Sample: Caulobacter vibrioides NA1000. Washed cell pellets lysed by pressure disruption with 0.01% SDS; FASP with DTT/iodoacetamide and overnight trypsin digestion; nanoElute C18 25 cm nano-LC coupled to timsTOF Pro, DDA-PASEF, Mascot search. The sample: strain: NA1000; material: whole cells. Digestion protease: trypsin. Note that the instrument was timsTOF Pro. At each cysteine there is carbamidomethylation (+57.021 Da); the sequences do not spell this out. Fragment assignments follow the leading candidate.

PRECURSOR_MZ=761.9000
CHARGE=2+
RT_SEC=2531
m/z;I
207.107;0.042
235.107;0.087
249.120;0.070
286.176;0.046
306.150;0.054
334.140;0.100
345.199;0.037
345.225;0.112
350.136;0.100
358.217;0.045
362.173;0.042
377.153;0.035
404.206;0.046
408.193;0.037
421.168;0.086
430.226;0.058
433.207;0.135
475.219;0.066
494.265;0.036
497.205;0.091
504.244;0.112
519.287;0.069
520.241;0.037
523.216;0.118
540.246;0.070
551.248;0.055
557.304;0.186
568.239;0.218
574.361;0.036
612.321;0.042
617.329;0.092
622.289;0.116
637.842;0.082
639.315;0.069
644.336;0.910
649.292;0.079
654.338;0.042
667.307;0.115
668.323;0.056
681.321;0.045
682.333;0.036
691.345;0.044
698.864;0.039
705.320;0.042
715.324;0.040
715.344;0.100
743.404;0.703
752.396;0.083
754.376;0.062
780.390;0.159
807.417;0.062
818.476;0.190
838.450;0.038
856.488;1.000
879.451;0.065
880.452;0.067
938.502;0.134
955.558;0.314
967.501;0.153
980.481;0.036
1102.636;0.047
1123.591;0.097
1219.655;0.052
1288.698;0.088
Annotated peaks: 345.225 -> y3 +LGR, 557.304 -> y5 +PD, 644.336 -> y6 +S, 743.404 -> y7 +V, 856.488 -> y8 +L, 955.558 -> y9 +V, 1102.636 -> y10 +F, 1288.698 -> y12 +AD, 235.107 -> b2 +AY, 306.150 -> b3 +A, 421.168 -> b4 +D, 568.239 -> b5 +F, 667.307 -> b6 +V, 780.390 -> b7 +L, 879.451 -> b8 +V, 649.292 -> b6-H2O, 540.246 -> a5, 639.315 -> a6, 752.396 -> a7, 334.140 -> int(ADF), 350.136 -> int(YAD), 362.173 -> int(DFV), 433.207 -> int(ADFV), 497.205 -> int(YADF), 880.452 -> b8 isotope
Proposed sequence: AYADFVLVSPDLGR
Confidence: toss-up
Other contenders: AYADFVLVSPDIGR - toss-up
Neutral mass: 1521.785 Da